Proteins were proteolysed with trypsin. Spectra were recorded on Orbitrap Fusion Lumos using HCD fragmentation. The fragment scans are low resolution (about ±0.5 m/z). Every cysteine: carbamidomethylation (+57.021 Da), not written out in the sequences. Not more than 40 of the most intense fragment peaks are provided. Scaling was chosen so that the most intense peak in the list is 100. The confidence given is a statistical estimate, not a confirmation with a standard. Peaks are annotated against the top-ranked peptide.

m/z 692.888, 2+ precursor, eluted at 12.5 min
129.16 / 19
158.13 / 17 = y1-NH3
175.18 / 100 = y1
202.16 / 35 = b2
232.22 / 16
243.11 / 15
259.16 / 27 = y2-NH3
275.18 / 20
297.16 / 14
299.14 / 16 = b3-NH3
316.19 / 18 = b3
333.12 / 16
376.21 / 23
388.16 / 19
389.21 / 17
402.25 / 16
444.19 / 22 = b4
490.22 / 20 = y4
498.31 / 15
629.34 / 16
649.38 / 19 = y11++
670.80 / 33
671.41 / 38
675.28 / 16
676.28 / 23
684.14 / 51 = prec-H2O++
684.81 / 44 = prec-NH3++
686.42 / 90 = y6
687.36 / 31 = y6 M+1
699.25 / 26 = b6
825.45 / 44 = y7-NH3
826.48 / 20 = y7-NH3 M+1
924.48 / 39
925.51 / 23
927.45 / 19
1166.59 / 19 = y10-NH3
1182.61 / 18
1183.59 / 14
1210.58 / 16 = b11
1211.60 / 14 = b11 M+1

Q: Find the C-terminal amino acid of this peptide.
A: That is arginine (R).

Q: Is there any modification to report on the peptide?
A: Modifications to report: none.

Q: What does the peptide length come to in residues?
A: 12 residues long.

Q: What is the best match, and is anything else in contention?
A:
#1 SNNQVRPVTLTR	99%

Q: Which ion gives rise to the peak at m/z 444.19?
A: m/z 444.19 corresponds to b4, i.e. the first 4 residues (SNNQ), charge 1+.

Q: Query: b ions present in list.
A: b2, b3, b4, b6 and b11.